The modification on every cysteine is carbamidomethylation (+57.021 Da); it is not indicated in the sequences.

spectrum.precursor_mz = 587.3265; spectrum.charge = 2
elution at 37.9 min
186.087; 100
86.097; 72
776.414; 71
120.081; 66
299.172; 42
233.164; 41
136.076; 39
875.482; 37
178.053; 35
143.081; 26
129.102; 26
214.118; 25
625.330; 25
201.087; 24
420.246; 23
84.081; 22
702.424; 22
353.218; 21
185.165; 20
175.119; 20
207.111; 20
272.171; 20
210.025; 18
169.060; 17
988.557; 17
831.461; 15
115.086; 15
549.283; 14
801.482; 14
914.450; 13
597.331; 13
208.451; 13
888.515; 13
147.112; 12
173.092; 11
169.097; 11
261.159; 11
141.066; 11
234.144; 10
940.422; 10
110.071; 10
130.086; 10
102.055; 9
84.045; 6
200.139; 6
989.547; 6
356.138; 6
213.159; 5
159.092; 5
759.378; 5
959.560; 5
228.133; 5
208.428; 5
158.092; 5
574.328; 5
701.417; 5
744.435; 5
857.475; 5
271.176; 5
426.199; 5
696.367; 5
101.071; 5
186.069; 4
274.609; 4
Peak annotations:
m/z 147.11: y1 +K
m/z 234.14: y2 +S
m/z 420.25: y4 +SV
m/z 549.28: y5 +E
m/z 776.41: y7 +NL
m/z 875.48: y8 +V
m/z 988.56: y9 +L
m/z 186.09: b2 +AN
m/z 299.17: b3 +L
m/z 129.10: y1-18
m/z 130.09: y1-17
m/z 759.38: y7-17
m/z 857.48: y8-18
m/z 169.06: b2-17
m/z 158.09: a2
m/z 271.18: a3
m/z 84.05: imm. E-18
m/z 84.08: imm. K-17
m/z 86.10: imm. L/I
m/z 102.06: imm. E
Likeliest peptide: ANLVNLESVSK
Assignment confidence: 99%
Mods: none; Monoisotopic mass: 1172.6401 Da; Matched intensity: 43%; Cleavages seen: 7 of 10; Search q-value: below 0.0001; Protein: ABC transport system ATP-binding protein (RAM_42340, A0A9R0UDJ1); Residues: 2-12; Species: Amycolatopsis mediterranei; Residues the ladder does not order: A1-N2, N5-L6, S8-V9

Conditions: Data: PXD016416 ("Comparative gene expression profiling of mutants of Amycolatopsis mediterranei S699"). Organism(s): Amycolatopsis mediterranei S699. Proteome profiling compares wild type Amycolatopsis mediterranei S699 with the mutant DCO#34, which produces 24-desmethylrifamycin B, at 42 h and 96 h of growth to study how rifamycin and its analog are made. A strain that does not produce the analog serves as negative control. Sample details: material: cells. Protease: trypsin. The experiment used Q Exactive as its mass spectrometer.